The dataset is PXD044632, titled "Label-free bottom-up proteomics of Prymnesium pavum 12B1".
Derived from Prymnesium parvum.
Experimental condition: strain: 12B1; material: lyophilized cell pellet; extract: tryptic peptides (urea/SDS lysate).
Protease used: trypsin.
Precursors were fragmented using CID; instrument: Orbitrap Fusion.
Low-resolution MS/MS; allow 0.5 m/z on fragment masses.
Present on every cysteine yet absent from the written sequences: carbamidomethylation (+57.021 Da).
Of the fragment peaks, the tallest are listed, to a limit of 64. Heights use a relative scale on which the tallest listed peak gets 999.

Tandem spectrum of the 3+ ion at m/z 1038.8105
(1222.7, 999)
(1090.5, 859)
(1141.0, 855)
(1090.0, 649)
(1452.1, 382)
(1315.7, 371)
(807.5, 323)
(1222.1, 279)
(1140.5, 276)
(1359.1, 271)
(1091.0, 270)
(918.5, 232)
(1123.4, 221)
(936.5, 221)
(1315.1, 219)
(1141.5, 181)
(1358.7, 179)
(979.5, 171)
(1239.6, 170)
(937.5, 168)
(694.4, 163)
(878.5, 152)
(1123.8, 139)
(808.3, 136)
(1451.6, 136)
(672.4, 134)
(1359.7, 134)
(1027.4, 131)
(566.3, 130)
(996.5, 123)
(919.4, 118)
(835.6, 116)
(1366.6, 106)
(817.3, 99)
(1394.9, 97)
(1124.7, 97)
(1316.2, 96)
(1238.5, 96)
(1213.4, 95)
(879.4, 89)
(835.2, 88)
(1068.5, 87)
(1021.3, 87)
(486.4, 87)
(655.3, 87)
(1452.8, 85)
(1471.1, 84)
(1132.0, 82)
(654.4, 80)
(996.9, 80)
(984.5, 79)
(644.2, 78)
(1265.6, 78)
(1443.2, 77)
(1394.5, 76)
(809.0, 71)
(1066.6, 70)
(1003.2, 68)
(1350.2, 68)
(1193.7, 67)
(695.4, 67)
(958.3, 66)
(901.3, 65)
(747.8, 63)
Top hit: VIDASWYTPDDNDKQGADGSTALQDYIR - 0.99
Modified residues: none | Formula: C134H200N36O50 | Monoisotopic mass: 3113.4214 Da | Precursor error: -3.8 ppm | Intensity explained: 48% | Bond coverage: 16 of 27 | Taxon: Prymnesium parvum | Residues the ladder does not order: V1-I2, D3-A4, P9-K14, G16-A17, D25-R28
Fragment assignments: b5 (486.4) | y4 (566.3) | b6-H2O (654.4) | y12++ or b6-NH3 (655.3) | b6 (672.4) | y5 (694.4) | y5 13C (695.4) | y14++ (747.8) | y6 (807.5) | y6 13C (808.3) | b7-H2O (817.3) | y7 (878.5) | y7 13C (879.4) | b8-H2O (918.5) | b8-H2O 13C (919.4) | b8 (936.5) | b8 13C (937.5) | y8 (979.5) | b18++ (996.5) | y9 (1066.6) | b20++ (1068.5) | y20++ (1090.0) | y21++ (1141.0) | y22++ (1222.1) | y11 (1238.5) | y23++ (1315.1) | y24++ (1358.7) | y13 (1366.6) | y26++ (1452.1)